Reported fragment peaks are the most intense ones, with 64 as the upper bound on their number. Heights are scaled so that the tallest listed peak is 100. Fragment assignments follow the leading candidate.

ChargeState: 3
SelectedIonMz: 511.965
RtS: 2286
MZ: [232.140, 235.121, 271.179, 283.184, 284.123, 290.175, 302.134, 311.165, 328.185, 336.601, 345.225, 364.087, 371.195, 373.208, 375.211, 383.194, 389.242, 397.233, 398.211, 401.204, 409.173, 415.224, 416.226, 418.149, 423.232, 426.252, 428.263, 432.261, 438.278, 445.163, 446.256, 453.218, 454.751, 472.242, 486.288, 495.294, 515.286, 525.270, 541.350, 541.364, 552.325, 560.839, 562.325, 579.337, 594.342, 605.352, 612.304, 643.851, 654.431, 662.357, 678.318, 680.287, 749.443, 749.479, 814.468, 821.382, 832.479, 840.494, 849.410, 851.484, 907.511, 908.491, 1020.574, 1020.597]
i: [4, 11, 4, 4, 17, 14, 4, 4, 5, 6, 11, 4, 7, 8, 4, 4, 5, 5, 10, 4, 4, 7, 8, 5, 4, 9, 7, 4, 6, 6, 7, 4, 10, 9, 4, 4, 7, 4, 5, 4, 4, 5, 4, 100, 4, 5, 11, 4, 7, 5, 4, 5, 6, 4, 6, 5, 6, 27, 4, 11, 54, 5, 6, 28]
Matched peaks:
| m/z | ion |
|---|---|
| 232.140 | y2 +GR |
| 345.225 | y3 +L |
| 579.337 | y5 +PH |
| 290.175 | y5^2+ |
| 749.443 | y7 +GI |
| 907.511 | y9 +GT |
| 1020.597 | y10 +I |
| 328.185 | b3 +LVD |
| 415.224 | b4 +S |
| 832.479 | y8-H2O |
| 235.121 | int(PH) |
| 284.123 | int(VDS-H2O) |
| 302.134 | int(VDS) |
| 401.204 | int(VDSV) |
Ranked matches:
* LVDSVIGTGIPHLGR: 0.99
Mods: none
Calculated monoisotopic mass: 1532.8675 Da
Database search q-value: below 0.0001
Protein: Inositol-1-monophosphatase (BruAb1_1696, Q57BG9)
Residues: 150-164
Taxon: Brucella abortus
Order not fixed by the main ion series: L1-D3, G7-T8, G9-I10, P11-H12, G14-R15
Likely also present: AIDALIPVGR/2 at m/z 512.81, with b4 371.195, y4 428.263, y5 541.350, y6 654.431, y8 840.494

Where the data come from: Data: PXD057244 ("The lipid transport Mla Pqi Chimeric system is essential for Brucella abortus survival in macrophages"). Source species: Brucella abortus. Sample conditions: material: cell lysate; extract: Strep-tag affinity pull-down of MpcA (MagStrep XT beads). Enzyme used for proteolysis: trypsin. The mass spectrometer used for acquisition was timsTOF Pro.